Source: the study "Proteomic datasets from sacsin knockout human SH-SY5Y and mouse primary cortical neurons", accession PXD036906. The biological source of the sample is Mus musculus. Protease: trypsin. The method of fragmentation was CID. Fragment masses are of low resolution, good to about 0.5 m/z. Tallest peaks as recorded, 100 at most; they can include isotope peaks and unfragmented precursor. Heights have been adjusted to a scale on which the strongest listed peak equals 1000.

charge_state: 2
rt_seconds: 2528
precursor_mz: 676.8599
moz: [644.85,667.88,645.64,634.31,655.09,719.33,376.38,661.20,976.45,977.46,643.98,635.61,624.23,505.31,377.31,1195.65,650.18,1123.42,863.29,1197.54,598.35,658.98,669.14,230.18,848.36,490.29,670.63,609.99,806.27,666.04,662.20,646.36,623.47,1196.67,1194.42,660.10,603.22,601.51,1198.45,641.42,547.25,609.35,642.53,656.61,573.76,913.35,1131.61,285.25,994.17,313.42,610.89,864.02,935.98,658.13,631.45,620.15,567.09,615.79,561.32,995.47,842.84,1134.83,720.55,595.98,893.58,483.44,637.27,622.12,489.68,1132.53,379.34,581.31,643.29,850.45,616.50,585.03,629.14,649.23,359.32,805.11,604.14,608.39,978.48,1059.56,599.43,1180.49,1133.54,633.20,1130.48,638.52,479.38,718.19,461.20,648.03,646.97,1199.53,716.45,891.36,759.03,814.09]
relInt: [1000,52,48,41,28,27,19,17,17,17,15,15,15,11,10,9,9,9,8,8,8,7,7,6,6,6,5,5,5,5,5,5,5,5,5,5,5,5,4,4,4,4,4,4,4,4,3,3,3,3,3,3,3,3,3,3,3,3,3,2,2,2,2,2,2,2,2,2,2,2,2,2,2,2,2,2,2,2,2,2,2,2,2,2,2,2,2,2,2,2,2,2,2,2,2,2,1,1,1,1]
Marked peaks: 634.31 y3; 667.88 precursor-H2O(2+); 719.33 b5
Top hit: [TMT6plex]-M[Oxidation]LGGDEEK[TMT6plex]
Match probability: 90%
PTMs: a TMT 6/10/11-plex tag on the N-terminus, oxidation on M1 and a TMT 6/10/11-plex tag on K8
Theoretical neutral mass: 1351.7059 Da
Precursor mass error: -0.5 ppm
Share of listed intensity explained: 7%
Bonds covered: 1 of 7
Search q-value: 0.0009
Protein match: Complexin-1 (Cplx1, P63040)
Position in protein: 19-26